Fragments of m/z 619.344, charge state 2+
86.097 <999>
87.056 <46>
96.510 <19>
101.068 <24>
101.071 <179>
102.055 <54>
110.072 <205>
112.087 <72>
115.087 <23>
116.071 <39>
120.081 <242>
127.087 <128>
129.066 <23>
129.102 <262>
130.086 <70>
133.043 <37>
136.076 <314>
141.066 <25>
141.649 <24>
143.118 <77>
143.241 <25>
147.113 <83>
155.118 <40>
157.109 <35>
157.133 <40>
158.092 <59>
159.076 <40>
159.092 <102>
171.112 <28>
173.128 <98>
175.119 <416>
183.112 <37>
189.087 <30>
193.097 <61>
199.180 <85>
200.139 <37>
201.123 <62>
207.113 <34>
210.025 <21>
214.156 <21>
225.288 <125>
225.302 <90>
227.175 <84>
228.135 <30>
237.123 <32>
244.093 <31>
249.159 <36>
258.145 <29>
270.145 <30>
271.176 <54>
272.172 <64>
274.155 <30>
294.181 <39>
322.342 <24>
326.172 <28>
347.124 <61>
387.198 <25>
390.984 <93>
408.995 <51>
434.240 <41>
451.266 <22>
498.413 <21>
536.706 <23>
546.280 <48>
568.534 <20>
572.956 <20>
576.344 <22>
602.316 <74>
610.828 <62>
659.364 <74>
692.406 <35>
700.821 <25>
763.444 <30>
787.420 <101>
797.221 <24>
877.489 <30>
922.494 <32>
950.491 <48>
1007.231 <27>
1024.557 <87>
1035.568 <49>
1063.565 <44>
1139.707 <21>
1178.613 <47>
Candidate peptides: {"(+57.02)-RFNALQYLR": "leaning, 75%"}
Observed mass: 1236.673 Da
Assigned peaks: 86.10 = Imm-L/I; 87.06 = Imm-N; 101.07 = Imm-Q; 112.09 = Imm-R-17; 120.08 = Imm-F; 136.08 = Imm-Y; 157.11 = y1-18; 158.09 = y1-17; 175.12 = y1; 271.18 = y2-17; 434.24 = y3-17; 451.27 = y3; 546.28 = b4; 610.83 = parent-17^2+; 659.36 = b5; 692.41 = y5; 763.44 = y6; 787.42 = b6; 877.49 = y7; 922.49 = a7; 950.49 = b7; 1024.56 = y8; 1035.57 = a8; 1063.57 = b8

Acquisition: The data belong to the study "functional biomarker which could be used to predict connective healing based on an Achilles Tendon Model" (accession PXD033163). Organism: Homo sapiens. The sample: material: Achilles tendon biopsy; clinical group: acute Achilles tendon rupture; method: C18 nanoLC, Q Exactive HF, data-dependent HCD. The peptides result from digestion with trypsin. Acquired with HCD fragmentation.